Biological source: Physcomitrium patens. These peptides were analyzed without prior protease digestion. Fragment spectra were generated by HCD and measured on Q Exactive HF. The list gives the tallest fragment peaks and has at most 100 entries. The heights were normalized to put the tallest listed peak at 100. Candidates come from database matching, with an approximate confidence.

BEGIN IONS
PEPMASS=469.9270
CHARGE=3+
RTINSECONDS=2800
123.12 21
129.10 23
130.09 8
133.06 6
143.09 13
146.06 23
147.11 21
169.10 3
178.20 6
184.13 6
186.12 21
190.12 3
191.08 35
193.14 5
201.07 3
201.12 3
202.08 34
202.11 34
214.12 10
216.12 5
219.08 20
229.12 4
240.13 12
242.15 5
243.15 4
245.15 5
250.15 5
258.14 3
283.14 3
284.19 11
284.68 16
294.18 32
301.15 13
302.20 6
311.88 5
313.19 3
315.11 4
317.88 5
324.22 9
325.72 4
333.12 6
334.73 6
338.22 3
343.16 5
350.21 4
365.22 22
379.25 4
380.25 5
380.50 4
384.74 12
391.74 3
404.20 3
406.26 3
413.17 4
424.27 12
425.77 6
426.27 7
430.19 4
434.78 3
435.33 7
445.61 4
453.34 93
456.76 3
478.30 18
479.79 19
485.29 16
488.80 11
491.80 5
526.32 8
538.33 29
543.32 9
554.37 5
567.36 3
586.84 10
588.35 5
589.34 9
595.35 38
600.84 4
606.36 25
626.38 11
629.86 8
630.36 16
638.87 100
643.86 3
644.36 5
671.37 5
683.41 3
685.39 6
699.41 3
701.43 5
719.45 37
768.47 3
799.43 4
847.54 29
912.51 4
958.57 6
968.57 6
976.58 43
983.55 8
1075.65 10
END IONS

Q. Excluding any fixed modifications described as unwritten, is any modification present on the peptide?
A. Modifications to report: none.

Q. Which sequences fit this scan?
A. MSNVEKIQLAFK (confidence 0.99)

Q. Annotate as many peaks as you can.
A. 638.87 [y11++], 976.58 [y8], 595.35 [y10++], 719.45 [y6], 191.08 [a2], 202.08 [internal-SN], 294.18 [y2], 538.33 [y9++], 847.54 [y7], 606.36 [y5], 129.10 [y1-H2O], 365.22 [y3], 186.12 [internal-NV-CO], 147.11 [y1], 219.08 [b2], 479.79 [y8-H2O++], 478.30 [y4], 630.36 [y11-NH3++], 301.15 [internal-SNV], 240.13 [internal-EK-H2O], 424.27 [y7++], 488.80 [y8++], 1075.65 [y9], 586.84 [y10-NH3++], 214.12 [internal-NV], 589.34 [y5-NH3], 629.86 [y11-H2O++], 130.09 [y1-NH3], 426.27 [internal-IQLA], 333.12 [b3], 958.57 [y8-H2O], 343.16 [internal-NVE], 242.15 [internal-IQ], 315.11 [b3-H2O], 430.19 [internal-SNVE], 229.12 [internal-VE], 258.14 [internal-EK], 201.07 [b2-H2O], 313.19 [internal-QLA], 283.14 [internal-SNV-H2O], 201.12 [internal-VE-CO]

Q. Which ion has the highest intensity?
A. You are looking at y11++ at m/z 638.87, which corresponds to the last 11 residues (SNVEKIQLAFK), charge 2+.

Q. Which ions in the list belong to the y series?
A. y1, y2, y3, y4, y5, y6, y7, y8, y9, y10 and y11.